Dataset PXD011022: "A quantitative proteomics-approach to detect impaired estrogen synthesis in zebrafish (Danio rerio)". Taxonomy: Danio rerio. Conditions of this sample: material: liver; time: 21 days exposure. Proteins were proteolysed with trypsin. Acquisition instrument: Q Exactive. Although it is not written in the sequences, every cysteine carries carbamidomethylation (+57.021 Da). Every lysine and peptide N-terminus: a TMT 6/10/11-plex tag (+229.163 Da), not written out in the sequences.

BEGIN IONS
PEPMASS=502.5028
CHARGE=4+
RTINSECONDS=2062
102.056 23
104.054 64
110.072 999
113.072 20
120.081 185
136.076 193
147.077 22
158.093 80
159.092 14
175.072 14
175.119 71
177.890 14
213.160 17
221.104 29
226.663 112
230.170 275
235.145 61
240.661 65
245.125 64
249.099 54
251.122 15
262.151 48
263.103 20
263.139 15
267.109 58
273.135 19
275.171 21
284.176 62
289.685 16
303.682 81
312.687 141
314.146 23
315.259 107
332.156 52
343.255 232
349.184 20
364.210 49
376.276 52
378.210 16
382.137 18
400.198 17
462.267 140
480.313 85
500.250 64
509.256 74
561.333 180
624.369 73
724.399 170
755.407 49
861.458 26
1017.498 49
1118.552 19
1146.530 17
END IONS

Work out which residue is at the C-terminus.
Arginine (R).

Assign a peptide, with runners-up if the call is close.
LHSGMFDEHYVLSSR (high, 99%)

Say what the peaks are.
102.056 -> E immonium, 104.054 -> M immonium, 110.072 -> H immonium, 120.081 -> F immonium, 136.076 -> Y immonium, 147.077 -> int SS-CO, 158.093 -> y1-NH3+, 175.072 -> int SS, 175.119 -> y1+, 213.160 -> int VL, 230.170 -> intact tag, 235.145 -> int YV-CO, 240.661 -> b2++, 245.125 -> y2-NH3+, 249.099 -> int EH-H2O, 262.151 -> y2+, 263.103 -> int FD, 263.139 -> int YV, 267.109 -> int EH, 275.171 -> b3-H2O++, 284.176 -> b3++, 303.682 -> b4-H2O++, 312.687 -> b4++, 315.259 -> a1+, 332.156 -> y3-NH3+, 343.255 -> b1+, 349.184 -> y3+, 378.210 -> b5++, 382.137 -> int DEH, 400.198 -> int HYV, 462.267 -> y4+, 480.313 -> b2+, 500.250 -> b7-H2O++, 509.256 -> b7++, 561.333 -> y5+, 624.369 -> b4+, 724.399 -> y6+, 755.407 -> b5+, 861.458 -> y7+, 1017.498 -> b7+

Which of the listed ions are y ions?
y1, y2, y3, y4, y5, y6 and y7.

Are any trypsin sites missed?
There are none.

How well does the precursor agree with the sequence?
That is an error of -3.1 ppm, since the calculated m/z is 502.5043.